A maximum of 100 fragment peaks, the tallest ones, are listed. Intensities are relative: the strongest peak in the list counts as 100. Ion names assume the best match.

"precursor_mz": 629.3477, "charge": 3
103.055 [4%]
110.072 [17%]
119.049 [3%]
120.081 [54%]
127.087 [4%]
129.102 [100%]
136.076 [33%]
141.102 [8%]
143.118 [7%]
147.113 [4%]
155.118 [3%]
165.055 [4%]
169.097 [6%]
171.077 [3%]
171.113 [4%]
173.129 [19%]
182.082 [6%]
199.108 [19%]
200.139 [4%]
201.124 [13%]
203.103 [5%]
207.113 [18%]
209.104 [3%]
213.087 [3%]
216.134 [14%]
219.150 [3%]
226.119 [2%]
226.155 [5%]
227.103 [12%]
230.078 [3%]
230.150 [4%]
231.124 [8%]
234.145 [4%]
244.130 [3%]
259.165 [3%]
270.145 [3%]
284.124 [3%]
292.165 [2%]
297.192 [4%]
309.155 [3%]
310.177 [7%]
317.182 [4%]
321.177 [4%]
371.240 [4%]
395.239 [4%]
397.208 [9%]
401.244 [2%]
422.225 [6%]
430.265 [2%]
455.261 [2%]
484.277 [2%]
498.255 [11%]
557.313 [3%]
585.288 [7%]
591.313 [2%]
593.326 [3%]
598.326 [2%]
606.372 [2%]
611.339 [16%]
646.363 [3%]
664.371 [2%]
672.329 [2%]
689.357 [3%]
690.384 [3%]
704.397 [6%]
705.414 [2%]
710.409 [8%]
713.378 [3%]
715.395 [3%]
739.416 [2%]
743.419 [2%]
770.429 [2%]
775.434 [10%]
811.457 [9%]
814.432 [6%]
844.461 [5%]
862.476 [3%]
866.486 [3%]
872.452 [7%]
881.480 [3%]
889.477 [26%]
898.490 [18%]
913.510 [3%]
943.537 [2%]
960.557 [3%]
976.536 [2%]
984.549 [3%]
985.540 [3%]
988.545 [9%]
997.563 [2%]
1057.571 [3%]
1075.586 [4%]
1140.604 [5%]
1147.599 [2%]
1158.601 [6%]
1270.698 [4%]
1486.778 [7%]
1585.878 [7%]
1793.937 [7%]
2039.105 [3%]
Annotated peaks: y1 +Y = 182.082; y2 +K = 310.177; y3 +S = 397.208; y3^2 = 199.108; y4 +T = 498.255; y5 +L = 611.339; y6 +V = 710.409; y7 +T = 811.457; y8 +S = 898.490; y9 +V = 997.563; b2 +SL = 201.124; b5 +DKF = 591.313; b6 +L = 704.397; b7 +A = 775.434; b8 +N = 889.477; b9 +V = 988.545; b10 +S = 1075.586; y2-H2O = 292.165; y5-H2O = 593.326; y13-NH3^2 = 713.378; b8-NH3 = 872.452; b10-H2O = 1057.571; b16-NH3^2 = 844.461; a2 = 173.129; a9 = 960.557; internal SK = 216.134; internal DK = 244.130; internal TSK = 317.182; internal LTSK = 430.265; F immonium = 120.081; Y immonium = 136.076
Peptide: SLDKFLANVSTVLTSKY
Probability correct: 99%
Other candidates: -
Chemical formula: C86H140N20O27
Monoisotopic mass: 1885.0197 Da
Precursor error: +0.8 ppm
Matched intensity: 46%
Cleavages seen: 13 of 16
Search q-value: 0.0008

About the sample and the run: Species sampled: Mus musculus. Protease: none. Spectrometer: Q Exactive.